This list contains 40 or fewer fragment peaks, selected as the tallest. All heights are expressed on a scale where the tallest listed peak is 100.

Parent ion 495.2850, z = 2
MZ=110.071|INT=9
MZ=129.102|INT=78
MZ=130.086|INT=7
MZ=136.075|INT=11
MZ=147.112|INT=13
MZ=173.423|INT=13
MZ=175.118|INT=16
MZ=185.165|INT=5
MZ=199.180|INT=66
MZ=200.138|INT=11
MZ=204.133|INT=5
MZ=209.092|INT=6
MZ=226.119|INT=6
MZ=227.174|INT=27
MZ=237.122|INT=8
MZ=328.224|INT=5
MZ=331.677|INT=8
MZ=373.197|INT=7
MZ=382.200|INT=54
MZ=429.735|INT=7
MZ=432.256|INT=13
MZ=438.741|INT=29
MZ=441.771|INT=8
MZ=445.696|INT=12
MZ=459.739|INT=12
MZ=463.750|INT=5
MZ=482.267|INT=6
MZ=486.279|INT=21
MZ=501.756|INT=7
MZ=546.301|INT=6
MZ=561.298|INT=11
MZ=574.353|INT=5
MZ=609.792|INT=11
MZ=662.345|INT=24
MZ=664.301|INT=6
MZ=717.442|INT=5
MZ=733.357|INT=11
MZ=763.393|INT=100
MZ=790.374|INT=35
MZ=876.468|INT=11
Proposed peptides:
#1 LLTTEKER (0.99)
Modifications: none; Chemical formula: C42H76N12O15; Theoretical neutral mass: 988.5553 Da
Peaks accounted for: 175.118 = y1; 199.180 = a2; 227.174 = b2; 328.224 = b3; 331.677 = y5++; 373.197 = y6-H2O++; 382.200 = y6++; 429.735 = y7-H2O++; 432.256 = y3; 438.741 = y7++; 486.279 = p-H2O++; 561.298 = y4; 662.345 = y5; 763.393 = y6; 876.468 = y7

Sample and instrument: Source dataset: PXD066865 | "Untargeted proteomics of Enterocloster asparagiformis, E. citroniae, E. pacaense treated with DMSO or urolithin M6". Conditions of this sample: material: cell lysate; treatment: vehicle (DMSO); time: 4 h. Peptides were produced with trypsin as the protease. Measurements were performed with Orbitrap Fusion as the instrument.